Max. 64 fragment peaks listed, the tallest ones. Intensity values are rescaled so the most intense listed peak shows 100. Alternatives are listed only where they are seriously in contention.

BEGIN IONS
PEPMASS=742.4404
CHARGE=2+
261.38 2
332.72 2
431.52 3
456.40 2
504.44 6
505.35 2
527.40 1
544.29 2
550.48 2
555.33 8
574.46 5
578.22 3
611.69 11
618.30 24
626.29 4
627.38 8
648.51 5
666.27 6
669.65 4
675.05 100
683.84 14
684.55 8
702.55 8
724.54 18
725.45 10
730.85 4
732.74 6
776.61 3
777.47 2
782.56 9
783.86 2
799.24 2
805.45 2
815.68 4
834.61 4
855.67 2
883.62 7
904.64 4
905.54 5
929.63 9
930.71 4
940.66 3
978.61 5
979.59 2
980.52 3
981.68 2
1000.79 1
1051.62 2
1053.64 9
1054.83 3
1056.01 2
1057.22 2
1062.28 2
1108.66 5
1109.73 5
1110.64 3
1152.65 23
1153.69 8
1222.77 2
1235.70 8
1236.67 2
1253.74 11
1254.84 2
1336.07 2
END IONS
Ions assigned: 456.40: b5; 544.29: y5; 555.33: b6; 684.55: y7-H2O; 702.55: y7; 782.56: b8; 815.68: y8; 883.62: b9; 929.63: y9; 930.71: y9 M+1; 940.66: b10; 1053.64: b11; 1054.83: b11 M+1; 1152.65: b12; 1153.69: b12 M+1; 1235.70: b13-H2O; 1253.74: b13; 1254.84: b13 M+1
Ranking: {"VIDGAVNLTGLVTLV": 0.99}
Molecular formula: C67H118N16O21
Monoisotopic mass: 1482.8657 Da
Precursor error: +0.3 ppm
Explained intensity: 29%
Cleavages seen: 9 of 14
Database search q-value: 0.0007
From protein: NAD(P)H-quinone oxidoreductase chain 5 (ndhF, Q55429)
Measured neutral mass: 1482.866 Da

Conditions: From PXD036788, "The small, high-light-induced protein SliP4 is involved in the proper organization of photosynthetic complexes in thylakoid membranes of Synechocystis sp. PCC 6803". Taxon: Synechocystis sp. PCC 6803. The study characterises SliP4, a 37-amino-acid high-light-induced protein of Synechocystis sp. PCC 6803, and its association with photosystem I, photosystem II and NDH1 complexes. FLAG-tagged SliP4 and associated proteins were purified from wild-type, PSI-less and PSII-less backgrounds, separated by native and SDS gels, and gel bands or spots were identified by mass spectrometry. Proteins were cut into peptides with trypsin. Measurements were performed with LTQ Orbitrap Velos as the instrument. MS2 resolution: low (0.5 m/z tolerance).